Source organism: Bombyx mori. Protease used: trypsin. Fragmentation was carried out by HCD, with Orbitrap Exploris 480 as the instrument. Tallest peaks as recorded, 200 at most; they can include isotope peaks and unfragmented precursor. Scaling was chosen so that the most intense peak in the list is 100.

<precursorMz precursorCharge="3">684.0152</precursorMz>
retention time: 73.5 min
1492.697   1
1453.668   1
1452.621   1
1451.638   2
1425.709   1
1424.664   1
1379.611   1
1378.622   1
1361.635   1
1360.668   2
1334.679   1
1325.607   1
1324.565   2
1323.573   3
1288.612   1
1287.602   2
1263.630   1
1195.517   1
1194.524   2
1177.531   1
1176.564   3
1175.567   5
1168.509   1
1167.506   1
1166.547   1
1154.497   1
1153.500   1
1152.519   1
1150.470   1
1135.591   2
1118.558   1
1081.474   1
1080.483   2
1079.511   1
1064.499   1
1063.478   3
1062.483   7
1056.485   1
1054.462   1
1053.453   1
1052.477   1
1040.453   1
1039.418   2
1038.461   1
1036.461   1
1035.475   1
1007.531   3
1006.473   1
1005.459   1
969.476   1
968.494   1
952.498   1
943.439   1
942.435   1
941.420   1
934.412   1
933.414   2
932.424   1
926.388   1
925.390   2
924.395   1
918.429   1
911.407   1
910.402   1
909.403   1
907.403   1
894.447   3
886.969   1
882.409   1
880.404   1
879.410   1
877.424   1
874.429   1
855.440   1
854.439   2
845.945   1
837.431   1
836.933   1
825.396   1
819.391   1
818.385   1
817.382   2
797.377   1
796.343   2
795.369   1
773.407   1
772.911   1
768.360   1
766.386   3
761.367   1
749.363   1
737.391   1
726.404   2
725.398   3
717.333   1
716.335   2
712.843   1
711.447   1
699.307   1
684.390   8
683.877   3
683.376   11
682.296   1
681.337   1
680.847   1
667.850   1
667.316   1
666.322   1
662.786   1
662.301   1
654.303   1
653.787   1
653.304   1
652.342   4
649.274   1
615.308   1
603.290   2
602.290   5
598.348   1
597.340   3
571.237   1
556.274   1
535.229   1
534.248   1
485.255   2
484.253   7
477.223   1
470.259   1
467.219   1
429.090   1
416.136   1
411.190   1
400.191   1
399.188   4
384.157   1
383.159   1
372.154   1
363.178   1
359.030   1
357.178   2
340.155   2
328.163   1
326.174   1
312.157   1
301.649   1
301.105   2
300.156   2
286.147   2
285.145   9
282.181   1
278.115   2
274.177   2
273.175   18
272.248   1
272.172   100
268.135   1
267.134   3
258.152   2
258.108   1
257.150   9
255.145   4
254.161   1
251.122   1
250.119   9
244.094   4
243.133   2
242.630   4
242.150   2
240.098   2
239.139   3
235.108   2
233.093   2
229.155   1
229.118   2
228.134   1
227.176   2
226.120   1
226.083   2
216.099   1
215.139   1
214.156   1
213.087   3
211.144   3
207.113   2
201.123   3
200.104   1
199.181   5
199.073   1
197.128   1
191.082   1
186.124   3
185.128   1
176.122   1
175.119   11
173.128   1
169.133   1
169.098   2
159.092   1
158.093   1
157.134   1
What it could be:
- NYNLALK(+58.01)LGSTTNPSNER (prob. 35%)
Observed mass: 2049.024 Da
Matched peaks: 175.119 = y1; 602.290 = y5; 301.649 = y5²⁺; 716.335 = y6; 817.382 = y7; 918.429 = y8; 1005.459 = y9; 1062.483 = y10; 1175.567 = y11; 681.337 = y12²⁺; 886.969 = y16²⁺; 968.494 = y17²⁺; 278.115 = b2; 667.850 = b12²⁺; 773.407 = b14²⁺; 158.093 = y1-NH3; 699.307 = y6-NH3; 250.119 = a2; 176.122 = y1+i; 251.122 = a2+i; 603.290 = y5+i; 717.333 = y6+i; 818.385 = y7+i; 819.391 = y7+2i; 1063.478 = y10+i; 1176.564 = y11+i